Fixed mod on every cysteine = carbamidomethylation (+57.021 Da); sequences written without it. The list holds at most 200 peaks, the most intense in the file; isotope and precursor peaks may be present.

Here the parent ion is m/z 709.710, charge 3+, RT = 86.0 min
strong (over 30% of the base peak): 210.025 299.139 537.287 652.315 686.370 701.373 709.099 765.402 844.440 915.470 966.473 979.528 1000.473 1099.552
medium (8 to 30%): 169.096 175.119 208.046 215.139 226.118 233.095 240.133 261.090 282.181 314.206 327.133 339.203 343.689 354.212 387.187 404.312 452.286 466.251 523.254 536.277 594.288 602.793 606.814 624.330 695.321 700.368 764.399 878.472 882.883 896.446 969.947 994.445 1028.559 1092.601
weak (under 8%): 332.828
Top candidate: GLESMPQKEVIASAPAIEEK [90%]
Intensity explained: 30%
Source protein: NADH dehydrogenase [ubiquinone] 1 beta subcomplex subunit 6 (ndub-6, Q23597)
Location: 153-172
Order not fixed by the main ion series: G1-S4, M5-E9, S13-A14, P15-K20
Annotation: 686.37 [y6], 343.69 [y6^2], 844.44 [y8], 915.47 [y9], 1028.56 [y10], 387.19 [b4], 1000.47 [b9], 1099.55 [b10], 606.81 [b11^2], 240.13 [int APA], 282.18 [int PAI], 354.21 [int PQK]

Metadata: The biological material was derived from Caenorhabditis elegans. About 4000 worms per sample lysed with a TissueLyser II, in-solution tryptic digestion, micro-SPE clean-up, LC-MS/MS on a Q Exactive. The sample: material: whole worms; extract: tryptic digest of worm lysate. Proteins were proteolysed with trypsin. For these measurements the instrument was Q Exactive.